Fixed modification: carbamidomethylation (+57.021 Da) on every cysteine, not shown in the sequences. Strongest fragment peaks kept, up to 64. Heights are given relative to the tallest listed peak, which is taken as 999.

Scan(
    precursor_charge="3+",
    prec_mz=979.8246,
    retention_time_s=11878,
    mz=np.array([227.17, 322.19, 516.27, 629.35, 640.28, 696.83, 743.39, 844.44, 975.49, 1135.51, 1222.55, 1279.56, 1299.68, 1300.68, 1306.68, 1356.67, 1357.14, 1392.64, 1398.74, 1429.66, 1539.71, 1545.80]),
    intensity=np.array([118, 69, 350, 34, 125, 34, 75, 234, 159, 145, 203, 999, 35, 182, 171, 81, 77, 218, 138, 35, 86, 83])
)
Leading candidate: LLSSVQGEKIDEVFIGSCMTNIGHFR
Confidence: confident
Elemental formula: C128H205N35O40S2 | Calculated mass: 2936.4524 Da | Precursor error: -0.2 ppm | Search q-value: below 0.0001 | Measured neutral mass: 2936.452 Da | Order not fixed by the main ion series: S3-E12, G23-H24, F25-R26
What each peak is:
1279.56: y11
516.27: y4
844.44: y7
1392.64: y12
1222.55: y10
975.49: y8
1135.51: y9
1398.74: b13
640.28: y11²⁺
227.17: b2
1539.71: y13
1545.80: b14
743.39: y6
322.19: y2
1299.68: b12
629.35: y5
696.83: y12²⁺

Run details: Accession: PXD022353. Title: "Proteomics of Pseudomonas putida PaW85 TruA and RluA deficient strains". The sample originates from Pseudomonas putida KT2440. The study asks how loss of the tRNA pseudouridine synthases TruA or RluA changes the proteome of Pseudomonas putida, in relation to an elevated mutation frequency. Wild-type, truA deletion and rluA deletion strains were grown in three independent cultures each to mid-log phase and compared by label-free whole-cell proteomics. The sample: strain: PaW85 (KT2440 isogenic); material: whole cells; genotype: rluA deletion; medium: M9 glucose + casamino acids; time: mid-log phase. Enzyme used for proteolysis: trypsin. Measured on LTQ Orbitrap XL.